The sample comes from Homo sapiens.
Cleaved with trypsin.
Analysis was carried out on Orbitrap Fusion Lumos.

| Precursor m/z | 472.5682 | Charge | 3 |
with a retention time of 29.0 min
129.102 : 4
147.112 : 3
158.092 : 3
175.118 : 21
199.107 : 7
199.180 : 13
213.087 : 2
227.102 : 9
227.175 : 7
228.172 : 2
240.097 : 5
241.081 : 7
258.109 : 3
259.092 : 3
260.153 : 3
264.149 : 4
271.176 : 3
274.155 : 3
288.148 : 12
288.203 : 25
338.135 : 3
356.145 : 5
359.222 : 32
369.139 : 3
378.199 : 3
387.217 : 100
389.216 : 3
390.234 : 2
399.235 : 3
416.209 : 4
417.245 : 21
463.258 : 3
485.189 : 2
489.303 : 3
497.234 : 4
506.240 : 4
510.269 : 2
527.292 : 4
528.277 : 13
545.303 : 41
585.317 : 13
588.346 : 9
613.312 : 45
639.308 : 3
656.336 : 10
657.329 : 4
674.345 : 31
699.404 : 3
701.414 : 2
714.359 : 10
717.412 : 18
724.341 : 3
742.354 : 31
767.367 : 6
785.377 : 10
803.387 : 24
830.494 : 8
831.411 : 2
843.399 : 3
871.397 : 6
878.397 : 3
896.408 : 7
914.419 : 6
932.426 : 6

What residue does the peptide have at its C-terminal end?
R, arginine.

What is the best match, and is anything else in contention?
RMVPEEEQELR
Match probability: 99%

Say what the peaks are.
ion	m/z
y1-NH3	158.092
y1	175.118
internal PE-CO	199.107
internal PE	227.102
internal EQ-H2O	240.097
internal EE-H2O	241.081
internal EQ	258.109
internal EE	259.092
a2	260.153
y4-H2O++	264.149
y2-NH3	271.176
b2	288.148
y2	288.203
internal PEE-H2O	338.135
internal PEE	356.145
a3	359.222
b3	387.217
y3-H2O	399.235
y3	417.245
internal PEEE	485.189
y8-H2O++	506.240
y4-H2O	527.292
y4-NH3	528.277
y4	545.303
a5	585.317
b5	613.312
y5-H2O	656.336
y5	674.345
a6	714.359
b6-H2O	724.341
b6	742.354
y6-H2O	785.377
y6	803.387
a7	843.399
b7	871.397
y7-H2O	914.419
y7	932.426

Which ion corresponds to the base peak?
The peak at m/z 387.217 is assigned to b3, which represents the first 3 residues (RMV), charge 1+.

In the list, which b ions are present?
b2, b3, b5, b6 and b7.

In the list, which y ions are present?
y1, y2, y3, y4, y5, y6 and y7.

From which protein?
Retinaldehyde-binding protein 1 (RLBP1, P12271), residues 9 to 19.